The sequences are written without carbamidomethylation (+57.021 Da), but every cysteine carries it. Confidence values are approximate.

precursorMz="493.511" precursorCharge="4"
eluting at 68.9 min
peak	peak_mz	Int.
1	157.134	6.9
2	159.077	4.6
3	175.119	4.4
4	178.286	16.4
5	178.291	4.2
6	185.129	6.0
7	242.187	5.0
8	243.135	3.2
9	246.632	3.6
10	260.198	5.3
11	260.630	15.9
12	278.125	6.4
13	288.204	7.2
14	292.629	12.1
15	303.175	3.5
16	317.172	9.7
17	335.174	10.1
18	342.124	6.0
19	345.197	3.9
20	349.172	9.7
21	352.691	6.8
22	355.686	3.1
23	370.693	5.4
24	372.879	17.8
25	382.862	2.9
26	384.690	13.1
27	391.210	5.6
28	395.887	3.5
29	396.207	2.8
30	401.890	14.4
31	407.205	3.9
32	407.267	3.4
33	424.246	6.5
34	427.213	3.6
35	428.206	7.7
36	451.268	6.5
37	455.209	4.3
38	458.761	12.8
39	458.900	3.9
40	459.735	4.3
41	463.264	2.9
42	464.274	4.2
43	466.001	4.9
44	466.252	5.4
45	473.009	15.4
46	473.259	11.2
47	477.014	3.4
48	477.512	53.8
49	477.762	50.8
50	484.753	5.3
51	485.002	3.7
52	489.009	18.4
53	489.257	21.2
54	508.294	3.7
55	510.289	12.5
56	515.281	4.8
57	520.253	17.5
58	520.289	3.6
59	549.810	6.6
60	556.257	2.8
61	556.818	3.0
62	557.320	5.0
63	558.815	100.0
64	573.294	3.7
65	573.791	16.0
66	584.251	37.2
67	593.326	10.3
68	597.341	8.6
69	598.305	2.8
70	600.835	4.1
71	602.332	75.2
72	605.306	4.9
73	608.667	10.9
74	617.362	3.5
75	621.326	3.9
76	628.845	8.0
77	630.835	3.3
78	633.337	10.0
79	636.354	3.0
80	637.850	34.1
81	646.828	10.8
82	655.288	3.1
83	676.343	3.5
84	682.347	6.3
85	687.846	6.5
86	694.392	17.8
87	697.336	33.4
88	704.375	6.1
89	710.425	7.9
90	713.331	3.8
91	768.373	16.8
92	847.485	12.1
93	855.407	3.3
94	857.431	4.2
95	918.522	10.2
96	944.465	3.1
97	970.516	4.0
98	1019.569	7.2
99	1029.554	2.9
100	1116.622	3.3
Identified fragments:
  157.13 int LA-28
  159.08 int AS
  185.13 int LA
  242.19 y_2-18
  243.14 int IE
  260.20 y_2
  278.13 b_3-64
  292.63 b_5^2+
  342.12 b_3
  349.17 b_6^2+
  372.88 y_9^3+
  384.69 b_7^2+
  391.21 b_4-64
  401.89 y_10^3+
  407.21 int PTAH
  407.27 y_3
  424.25 y_6^2+
  427.21 a_4
  428.21 b_8^2+
  455.21 b_4
  458.90 b_13^3+
  463.26 y_12^3+
  477.51 prec-64^4+
  477.76 prec-64^4+ M+1
  489.01 prec-18^4+
  489.26 prec-17^4+
  510.29 y_8^2+
  520.25 b_5-64
  520.29 int PTAHI
  549.81 y_9-18^2+
  556.26 a_5
  558.82 y_9^2+
  584.25 b_5
  593.33 y_10-18^2+
  597.34 y_4
  602.33 y_10^2+
  608.67 y_16^3+
  628.85 y_11-18^2+
  633.34 b_6-64
  637.85 y_11^2+
  687.85 b_13^2+
  694.39 y_12^2+
  697.34 b_6
  704.38 b_7-64
  710.43 y_5
  768.37 b_7
  847.49 y_6
  855.41 b_8
  918.52 y_7
  1019.57 y_8
  1116.62 y_9
Likeliest peptide: M[+15.9949]GHIELASPTAHIW[+3.9949]FLK
Posterior probability: 0.85
Could also be: none found
Mods: oxidation on M1 and oxidation to kynurenine on W14
Chemical formula: C91H139N23O24S
Bonds covered: 14 of 16
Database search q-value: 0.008
Source protein: DNA-directed RNA polymerase subunit beta' (rpoC, P0A8T8)
Residues: 102-118
Organism: Escherichia coli
Precursor neutral mass: 1970.015 Da

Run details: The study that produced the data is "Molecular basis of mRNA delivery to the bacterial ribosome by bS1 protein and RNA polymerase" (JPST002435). Derived from Escherichia coli. Experimental condition: fraction: peptide SEC fraction 10. enzyme=trypsin. Instrument: Orbitrap Fusion Lumos, HCD.